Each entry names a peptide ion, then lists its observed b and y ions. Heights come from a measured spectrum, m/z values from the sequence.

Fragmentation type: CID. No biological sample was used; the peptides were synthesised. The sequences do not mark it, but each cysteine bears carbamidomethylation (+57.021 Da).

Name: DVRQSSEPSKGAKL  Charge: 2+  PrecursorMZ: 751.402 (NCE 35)
<peaks>
260.197  2% [y2]
371.204  2% [b3]
388.255  5% [y4]
516.350  3% [y5]
586.294  3% [b5]
603.382  2% [y6]
621.807  8% [b12++]
644.354  3% [y12++]
673.326  3% [b6]
685.855  55% [b13++]
693.889  100% [y13++]
700.435  21% [y7]
802.369  31% [b7]
899.422  1% [b8]
916.510  2% [y9]
986.454  4% [b9]
1003.542  3% [y10]
1114.549  13% [b10]
1131.600  1% [y11]
1171.570  1% [b11]
1242.607  7% [b12]
</peaks>

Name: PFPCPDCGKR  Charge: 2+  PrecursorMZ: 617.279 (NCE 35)
<peaks>
245.128  4% [b2]
495.218  100% [y8++]
502.212  4% [b4]
520.266  5% [y4]
568.752  5% [y9++]
599.265  7% [b5]
714.292  3% [b6]
732.346  13% [y6]
892.376  2% [y7]
989.429  22% [y8]
1059.439  2% [b9]
</peaks>

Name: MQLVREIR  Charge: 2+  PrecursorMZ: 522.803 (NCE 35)
<peaks>
175.119  13% [y1]
260.106  9% [b2]
288.203  84% [y2]
373.190  5% [b3]
393.253  4% [y6++]
417.246  4% [y3]
457.283  2% [y7++]
472.259  2% [b4]
573.347  1% [y4]
628.360  6% [b5]
672.415  1% [y5]
757.403  100% [b6]
785.499  3% [y6]
870.487  15% [b7]
</peaks>

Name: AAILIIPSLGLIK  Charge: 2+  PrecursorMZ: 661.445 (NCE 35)
<peaks>
256.166  10% [b3]
369.250  27% [b4]
373.281  3% [y3]
430.302  3% [y4]
482.334  52% [b5]
533.865  4% [y10++]
590.407  11% [y11++]
595.418  74% [b6]
630.419  1% [y6]
692.471  2% [b7]
727.471  100% [y7]
840.555  75% [y8]
892.587  3% [b9]
949.608  4% [b10]
953.639  46% [y9]
1062.692  3% [b11]
1066.723  14% [y10]
1175.776  4% [b12]
</peaks>

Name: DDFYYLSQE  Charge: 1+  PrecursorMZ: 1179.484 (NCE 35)
<peaks>
363.151  1% [y3]
378.130  2% [b3]
476.235  8% [y4]
541.193  7% [b4]
639.298  19% [y5]
704.256  31% [b5]
802.362  10% [y6]
817.340  100% [b6]
904.372  55% [b7]
949.430  5% [y7]
1032.431  50% [b8]
</peaks>

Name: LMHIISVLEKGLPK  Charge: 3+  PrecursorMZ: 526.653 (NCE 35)
<peaks>
244.166  8% [y2]
245.132  3% [b2]
248.141  2% [b4++]
271.687  6% [y5++]
357.250  3% [y3]
382.191  15% [b3]
392.750  6% [y7++]
414.271  11% [y4]
442.284  6% [y8++]
454.275  3% [b8++]
485.800  9% [y9++]
495.275  9% [b4]
518.797  11% [b9++]
542.366  25% [y5]
598.884  40% [y11++]
608.359  5% [b5]
611.355  6% [b11++]
667.897  100% [b12++]
671.409  11% [y6]
695.391  3% [b6]
716.423  6% [b13++]
732.934  18% [y13++]
784.493  6% [y7]
794.459  3% [b7]
907.543  3% [b8]
970.593  5% [y9]
1036.586  2% [b9]
1083.677  3% [y10]
</peaks>

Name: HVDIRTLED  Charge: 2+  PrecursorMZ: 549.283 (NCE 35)
<peaks>
237.135  34% [b2]
352.162  16% [b3]
361.701  2% [b6++]
418.243  10% [b7++]
431.219  1% [y7++]
465.246  4% [b4]
477.219  2% [y4]
482.764  56% [b8++]
621.347  2% [b5]
633.320  5% [y5]
722.394  2% [b6]
746.404  40% [y6]
835.478  6% [b7]
861.431  100% [y7]
960.500  25% [y8]
964.521  2% [b8]
</peaks>

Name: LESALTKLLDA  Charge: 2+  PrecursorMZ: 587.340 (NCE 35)
<peaks>
205.082  7% [y2]
243.134  7% [b2]
318.166  2% [y3]
330.166  2% [b3]
401.203  2% [b4]
428.761  3% [b8++]
431.250  3% [y4]
466.277  2% [y9++]
485.303  15% [b9++]
514.287  8% [b5]
530.798  3% [y10++]
542.816  100% [b10++]
559.345  12% [y5]
615.335  4% [b6]
660.393  16% [y6]
743.430  4% [b7]
773.477  9% [y7]
844.514  4% [y8]
856.514  9% [b8]
931.546  23% [y9]
969.598  32% [b9]
1084.625  2% [b10]
</peaks>

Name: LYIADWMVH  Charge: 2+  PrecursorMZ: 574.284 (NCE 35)
<peaks>
255.145  4% [y2]
277.155  60% [b2]
386.186  7% [y3]
390.239  19% [b3]
436.210  9% [y7++]
461.276  10% [b4]
517.742  5% [y8++]
687.292  25% [y5]
758.329  65% [y6]
762.382  5% [b6]
871.413  100% [y7]
893.423  2% [b7]
992.491  3% [b8]
1034.476  3% [y8]
</peaks>

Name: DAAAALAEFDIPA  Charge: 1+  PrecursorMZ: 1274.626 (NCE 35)
<peaks>
513.267  1% [b6]
584.304  1% [b7]
713.346  4% [b8]
860.415  6% [b9]
975.442  21% [b10]
1017.525  5% [y10]
1088.526  100% [b11]
1185.579  2% [b12]
</peaks>

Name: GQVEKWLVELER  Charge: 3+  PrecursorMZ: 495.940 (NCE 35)
<peaks>
152.584  1% [y2++]
175.119  3% [y1]
186.087  11% [b2]
273.648  4% [y4++]
285.156  5% [b3]
304.162  8% [y2]
323.182  18% [y5++]
379.724  2% [y6++]
414.198  4% [b4]
417.246  20% [y3]
421.232  31% [b7++]
470.766  36% [b8++]
472.764  2% [y7++]
535.287  15% [b9++]
536.811  3% [y8++]
542.293  2% [b5]
546.288  51% [y4]
591.830  13% [b10++]
601.332  36% [y9++]
645.357  31% [y5]
650.867  100% [y10++]
656.351  4% [b11++]
714.896  2% [y11++]
728.373  4% [b6]
758.441  1% [y6]
841.457  11% [b7]
940.525  4% [b8]
</peaks>

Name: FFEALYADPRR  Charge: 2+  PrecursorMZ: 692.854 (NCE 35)
<peaks>
295.144  7% [b2]
389.204  1% [y6++]
424.187  4% [b3]
428.273  100% [y3]
445.746  2% [y7++]
481.264  14% [y8++]
495.224  10% [b4]
543.300  5% [y4]
545.786  4% [y9++]
608.308  15% [b5]
614.337  6% [y5]
619.320  3% [y10++]
771.371  12% [b6]
777.400  9% [y6]
842.408  7% [b7]
890.484  4% [y7]
957.435  30% [b8]
961.521  3% [y8]
1090.564  2% [y9]
1210.589  8% [b10]
</peaks>